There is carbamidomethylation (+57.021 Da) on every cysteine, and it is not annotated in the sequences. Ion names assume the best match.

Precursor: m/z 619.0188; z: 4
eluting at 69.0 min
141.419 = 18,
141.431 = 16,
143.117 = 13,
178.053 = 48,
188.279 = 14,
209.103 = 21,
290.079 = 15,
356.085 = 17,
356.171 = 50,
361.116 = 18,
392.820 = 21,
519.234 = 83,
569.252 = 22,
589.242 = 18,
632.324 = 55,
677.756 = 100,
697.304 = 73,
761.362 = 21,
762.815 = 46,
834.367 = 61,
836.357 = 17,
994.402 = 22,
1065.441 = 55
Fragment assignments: y4 569.252 | y5 697.304 | y6 834.367 | y7 994.402 | y8 1065.441 | y10^2+ 677.756 | y12^2+ 762.815 | b2 209.103 | b3 356.171 | b4 519.234 | b5 632.324 | b6 761.362 | CE internal 290.079 | CEA internal 361.116
First choice: AHFYLESTGICEACHQSCFR (prob. 0.99)
Modifications: only the fixed ones
Precursor error: +2.1 ppm
Explained intensity: 78%
Species: Homo sapiens
Neutral mass: 2472.046 Da

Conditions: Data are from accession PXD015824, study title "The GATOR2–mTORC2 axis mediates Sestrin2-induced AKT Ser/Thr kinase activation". The sample was taken from Homo sapiens. The sample: strain: HepG2; material: cell lysate; extract: anti-Flag pull-down; time: 24 h after adenovirus. Peptides were produced with trypsin as the protease. These are HCD spectra acquired on Orbitrap Fusion.